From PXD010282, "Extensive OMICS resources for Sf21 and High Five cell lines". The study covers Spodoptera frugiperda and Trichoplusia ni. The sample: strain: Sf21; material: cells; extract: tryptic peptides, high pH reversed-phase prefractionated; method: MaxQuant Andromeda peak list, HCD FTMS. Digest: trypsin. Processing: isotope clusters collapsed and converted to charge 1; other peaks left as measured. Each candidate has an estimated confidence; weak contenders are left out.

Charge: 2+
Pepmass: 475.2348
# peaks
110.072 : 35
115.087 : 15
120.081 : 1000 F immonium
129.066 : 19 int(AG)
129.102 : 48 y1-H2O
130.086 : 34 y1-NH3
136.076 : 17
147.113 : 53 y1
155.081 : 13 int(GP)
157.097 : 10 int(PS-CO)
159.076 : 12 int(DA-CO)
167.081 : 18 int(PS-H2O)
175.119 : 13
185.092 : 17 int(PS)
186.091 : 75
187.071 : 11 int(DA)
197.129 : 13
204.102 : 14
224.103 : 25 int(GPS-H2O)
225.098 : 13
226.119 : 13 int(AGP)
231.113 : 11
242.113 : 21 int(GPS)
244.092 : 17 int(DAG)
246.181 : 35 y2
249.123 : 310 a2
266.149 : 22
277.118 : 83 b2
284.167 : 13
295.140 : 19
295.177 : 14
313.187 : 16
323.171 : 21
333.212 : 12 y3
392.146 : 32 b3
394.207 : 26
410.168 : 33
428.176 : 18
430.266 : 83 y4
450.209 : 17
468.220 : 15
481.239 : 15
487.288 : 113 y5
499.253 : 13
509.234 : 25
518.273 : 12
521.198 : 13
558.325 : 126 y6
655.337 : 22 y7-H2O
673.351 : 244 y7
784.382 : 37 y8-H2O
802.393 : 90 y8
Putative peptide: FEDAGPSVK [0.99]
Error: -0.2 ppm; Backbone bonds with an ion: 8 of 8; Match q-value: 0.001; From protein: Integrator complex subunit 11 (LOC118267637, A0A2H1VFQ1); Organism: Spodoptera frugiperda; Measured neutral mass: 948.455 Da; Residues whose order the peaks leave open: none